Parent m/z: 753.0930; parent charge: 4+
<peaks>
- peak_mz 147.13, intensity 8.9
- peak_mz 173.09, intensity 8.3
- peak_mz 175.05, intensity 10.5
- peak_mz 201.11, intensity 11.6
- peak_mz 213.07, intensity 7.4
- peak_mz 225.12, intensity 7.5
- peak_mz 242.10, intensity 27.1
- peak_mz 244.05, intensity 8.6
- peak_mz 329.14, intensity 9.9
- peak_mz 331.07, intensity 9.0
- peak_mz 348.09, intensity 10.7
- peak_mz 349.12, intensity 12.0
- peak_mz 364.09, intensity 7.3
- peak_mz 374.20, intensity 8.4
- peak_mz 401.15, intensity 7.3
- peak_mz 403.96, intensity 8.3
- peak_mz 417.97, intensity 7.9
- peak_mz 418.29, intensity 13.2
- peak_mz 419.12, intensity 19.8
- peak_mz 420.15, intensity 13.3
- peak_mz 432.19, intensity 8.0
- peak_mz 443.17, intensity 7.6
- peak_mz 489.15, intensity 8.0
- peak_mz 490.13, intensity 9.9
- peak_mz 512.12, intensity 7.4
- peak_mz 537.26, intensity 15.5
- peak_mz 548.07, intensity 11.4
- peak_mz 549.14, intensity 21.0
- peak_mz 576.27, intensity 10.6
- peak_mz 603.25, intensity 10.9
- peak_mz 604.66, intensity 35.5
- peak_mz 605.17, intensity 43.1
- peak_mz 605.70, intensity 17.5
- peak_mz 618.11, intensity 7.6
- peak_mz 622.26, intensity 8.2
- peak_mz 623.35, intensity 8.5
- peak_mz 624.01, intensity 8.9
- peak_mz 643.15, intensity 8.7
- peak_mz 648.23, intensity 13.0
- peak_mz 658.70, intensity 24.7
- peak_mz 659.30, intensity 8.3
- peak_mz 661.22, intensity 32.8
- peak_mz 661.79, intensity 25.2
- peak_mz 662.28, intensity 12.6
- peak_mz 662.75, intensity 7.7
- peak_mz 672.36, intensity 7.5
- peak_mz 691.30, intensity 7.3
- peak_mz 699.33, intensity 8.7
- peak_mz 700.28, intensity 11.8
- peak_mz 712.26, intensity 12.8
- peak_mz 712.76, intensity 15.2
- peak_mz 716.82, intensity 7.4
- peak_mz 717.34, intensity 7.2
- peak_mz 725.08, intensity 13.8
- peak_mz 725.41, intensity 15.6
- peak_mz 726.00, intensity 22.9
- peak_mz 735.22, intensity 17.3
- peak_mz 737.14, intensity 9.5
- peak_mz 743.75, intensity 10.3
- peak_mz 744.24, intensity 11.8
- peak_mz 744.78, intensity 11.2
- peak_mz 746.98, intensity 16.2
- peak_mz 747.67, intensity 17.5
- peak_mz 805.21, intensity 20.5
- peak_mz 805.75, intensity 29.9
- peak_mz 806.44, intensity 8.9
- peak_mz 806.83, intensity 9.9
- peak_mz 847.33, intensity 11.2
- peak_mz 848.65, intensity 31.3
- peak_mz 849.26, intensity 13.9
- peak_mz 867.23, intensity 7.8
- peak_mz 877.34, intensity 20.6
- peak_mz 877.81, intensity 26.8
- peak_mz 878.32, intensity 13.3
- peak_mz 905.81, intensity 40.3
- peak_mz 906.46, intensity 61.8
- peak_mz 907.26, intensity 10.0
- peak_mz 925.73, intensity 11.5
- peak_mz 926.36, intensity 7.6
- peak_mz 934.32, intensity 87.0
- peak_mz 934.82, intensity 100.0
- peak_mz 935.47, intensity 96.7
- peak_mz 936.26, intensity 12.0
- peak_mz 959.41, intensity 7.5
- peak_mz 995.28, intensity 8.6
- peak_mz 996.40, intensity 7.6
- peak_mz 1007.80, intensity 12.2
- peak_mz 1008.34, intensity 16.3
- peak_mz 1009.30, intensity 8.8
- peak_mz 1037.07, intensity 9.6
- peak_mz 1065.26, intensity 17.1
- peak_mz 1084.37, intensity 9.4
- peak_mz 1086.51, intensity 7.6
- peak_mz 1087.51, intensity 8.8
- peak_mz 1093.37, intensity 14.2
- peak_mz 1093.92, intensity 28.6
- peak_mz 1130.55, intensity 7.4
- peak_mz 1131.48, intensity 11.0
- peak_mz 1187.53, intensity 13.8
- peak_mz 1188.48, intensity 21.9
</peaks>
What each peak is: no assignments
Shortlist: none found

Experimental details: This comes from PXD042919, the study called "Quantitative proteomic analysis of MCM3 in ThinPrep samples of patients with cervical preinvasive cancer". The biological source of the sample is Homo sapiens. Sample conditions: material: cervical cytology cells (ThinPrep liquid-based sample); method: Orbitrap Fusion Lumos, DDA. Protease used: trypsin. Low-resolution MS/MS; allow 0.5 m/z on fragment masses.